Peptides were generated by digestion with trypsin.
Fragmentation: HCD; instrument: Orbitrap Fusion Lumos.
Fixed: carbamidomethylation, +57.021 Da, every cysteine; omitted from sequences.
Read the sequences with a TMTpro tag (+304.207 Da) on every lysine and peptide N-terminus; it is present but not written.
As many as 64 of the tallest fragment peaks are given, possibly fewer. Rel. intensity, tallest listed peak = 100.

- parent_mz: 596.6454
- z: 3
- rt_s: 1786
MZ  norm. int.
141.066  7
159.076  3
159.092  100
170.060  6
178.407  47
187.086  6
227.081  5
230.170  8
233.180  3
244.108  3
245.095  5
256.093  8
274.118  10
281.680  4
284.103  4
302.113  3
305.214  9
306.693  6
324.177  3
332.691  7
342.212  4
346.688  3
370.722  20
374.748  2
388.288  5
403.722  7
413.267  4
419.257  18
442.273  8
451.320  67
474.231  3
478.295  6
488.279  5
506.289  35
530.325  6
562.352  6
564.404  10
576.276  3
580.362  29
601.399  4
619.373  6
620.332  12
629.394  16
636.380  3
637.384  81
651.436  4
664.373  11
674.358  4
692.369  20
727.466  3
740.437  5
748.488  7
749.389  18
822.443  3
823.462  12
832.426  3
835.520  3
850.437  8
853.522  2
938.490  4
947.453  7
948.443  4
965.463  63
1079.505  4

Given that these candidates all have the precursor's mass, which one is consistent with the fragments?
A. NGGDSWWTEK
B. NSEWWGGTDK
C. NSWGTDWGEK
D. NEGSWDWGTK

The answer is C. Matched fragment ions of the b and y series: 3 for A, 3 for B, 11 for C and 2 for D.

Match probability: 0.99
Annotation:
y1	451.32
y2	580.36
y3	637.38
y4	823.46
y5	938.49
b1	419.26
b2	506.29
b3	692.37
b4	749.39
b5	850.44
b6	965.46
y2-H2O	562.35
y2-H2O++	281.68
y3-H2O	619.37
y4-NH3++	403.72
b2-H2O	488.28
b3-H2O	674.36
b5-H2O	832.43
b6-H2O	947.45
b6-NH3	948.44
a2	478.30
a3	664.37
a5	822.44
int GT-H2O	141.07
int GT	159.08
int WG	244.11
int SW	274.12
int DW	302.11
immonium W	159.09
whole tag	305.21